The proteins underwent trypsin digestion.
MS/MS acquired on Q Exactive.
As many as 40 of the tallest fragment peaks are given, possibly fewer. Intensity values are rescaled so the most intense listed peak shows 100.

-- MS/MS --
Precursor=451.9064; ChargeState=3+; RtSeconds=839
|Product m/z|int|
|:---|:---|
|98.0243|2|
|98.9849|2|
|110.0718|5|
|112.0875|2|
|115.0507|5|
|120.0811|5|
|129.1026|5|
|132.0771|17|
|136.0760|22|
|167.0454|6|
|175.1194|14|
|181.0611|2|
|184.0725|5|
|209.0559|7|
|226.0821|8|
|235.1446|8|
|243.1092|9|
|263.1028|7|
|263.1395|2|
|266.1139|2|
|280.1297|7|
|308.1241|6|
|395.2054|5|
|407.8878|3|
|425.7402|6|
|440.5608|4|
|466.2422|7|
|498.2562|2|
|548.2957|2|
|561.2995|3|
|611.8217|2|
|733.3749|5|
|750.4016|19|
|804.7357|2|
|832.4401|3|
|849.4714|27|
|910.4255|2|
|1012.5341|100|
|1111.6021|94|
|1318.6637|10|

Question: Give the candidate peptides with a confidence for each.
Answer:
  NQVYVRQAGYR - secure, 99%

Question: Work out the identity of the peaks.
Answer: 112.09 is immonium R-NH3, 136.08 is immonium Y, 175.12 is y1, 226.08 is b2-NH3, 235.14 is int(VY-CO), 243.11 is b2, 263.14 is int(VY), 395.21 is y3, 466.24 is y4, 498.26 is y8-NH3++, 611.82 is y10-NH3++, 733.37 is y6-NH3, 750.40 is y6, 832.44 is y7-NH3, 849.47 is y7, 1012.53 is y8, 1111.60 is y9

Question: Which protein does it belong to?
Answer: Chitin-binding protein CbpD (cbpD, Q9I589), residues 299 to 309.

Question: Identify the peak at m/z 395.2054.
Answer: The ion y3 accounts for m/z 395.2054: the last 3 residues (GYR), charge 1+.

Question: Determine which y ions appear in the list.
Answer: y1, y3, y4, y6, y7, y8 and y9.

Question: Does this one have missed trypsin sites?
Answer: No cut occurred after R6, so the count is 1.